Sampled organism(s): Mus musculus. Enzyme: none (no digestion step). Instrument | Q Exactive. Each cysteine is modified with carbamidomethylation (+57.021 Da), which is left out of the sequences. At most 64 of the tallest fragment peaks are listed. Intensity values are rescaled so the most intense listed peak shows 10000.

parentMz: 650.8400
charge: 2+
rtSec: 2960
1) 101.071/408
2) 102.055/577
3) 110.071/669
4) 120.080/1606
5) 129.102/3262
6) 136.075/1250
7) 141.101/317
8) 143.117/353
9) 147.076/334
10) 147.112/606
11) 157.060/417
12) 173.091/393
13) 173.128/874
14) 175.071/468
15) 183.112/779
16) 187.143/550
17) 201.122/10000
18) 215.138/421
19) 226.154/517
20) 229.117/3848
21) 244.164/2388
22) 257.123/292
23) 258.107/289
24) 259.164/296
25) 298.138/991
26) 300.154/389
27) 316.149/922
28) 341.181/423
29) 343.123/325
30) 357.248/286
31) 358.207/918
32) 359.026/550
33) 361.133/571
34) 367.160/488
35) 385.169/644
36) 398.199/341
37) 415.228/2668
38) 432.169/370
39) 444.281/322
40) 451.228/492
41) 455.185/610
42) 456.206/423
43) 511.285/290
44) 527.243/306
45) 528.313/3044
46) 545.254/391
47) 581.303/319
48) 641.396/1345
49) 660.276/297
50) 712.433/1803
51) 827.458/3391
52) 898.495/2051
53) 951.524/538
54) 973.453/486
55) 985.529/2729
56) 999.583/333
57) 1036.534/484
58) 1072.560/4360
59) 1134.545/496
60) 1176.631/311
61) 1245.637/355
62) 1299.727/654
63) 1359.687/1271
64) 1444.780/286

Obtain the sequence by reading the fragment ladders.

Precursor record: m/z 650.8400 | charge 2+ | neutral mass 1299.665 Da.

y fragments, read from the C-terminus, starting with one water and one proton (19.018):
y1 147.112: +128.094 = K
y2 244.164: +97.052 = P
y3 358.207: +114.043 = N
y4 415.228: +57.021 = G
y5 528.313: +113.085 = L/I
y6 641.396: +113.083 = L/I
y7 712.433: +71.037 = A
y8 827.458: +115.025 = D
y9 898.495: +71.037 = A
y10 985.529: +87.034 = S
y11 1072.560: +87.031 = S
Gap between the last y ion and the whole peptide (MH+): 228.11 = a gap (could be D + L/I, or E + V, or M + P, in either order)

b-ion ladder, read starting at the N-terminus, from a single proton (1.007):
b2 229.117: +228.110 = a gap (could be D + L/I, or E + V, or M + P, in either order)
b3 316.149: +87.032 = S
b? 660.276: +344.127 = a stretch of undetermined residues

Reading, N- to C-terminus: [gap 228.110]SSADALLGNPK (unresolved stretches are given as masses). Mass does not tell L from I, so L stands for either.

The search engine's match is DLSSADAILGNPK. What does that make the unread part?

DL weighs 228.111, for the gap of 228.110.
Peptide mass: 1299.667 Da (calculated).

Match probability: 0.99
Ions assigned:
129.102  y1-H2O
147.076  SS-CO internal
147.112  y1
157.060  SS-H2O internal
175.071  SS internal
201.122  a2
226.154  y2-H2O
229.117  b2
244.164  y2
258.107  ADA internal
298.138  b3-H2O
300.154  DAI internal
316.149  b3
341.181  y3-NH3
358.207  y3
361.133  SSAD internal
385.169  b4-H2O
398.199  y4-NH3
415.228  y4
456.206  b5-H2O
511.285  y5-NH3
528.313  y5
641.396  y6
660.276  b7
712.433  y7
827.458  y8
898.495  y9
985.529  y10
1072.560  y11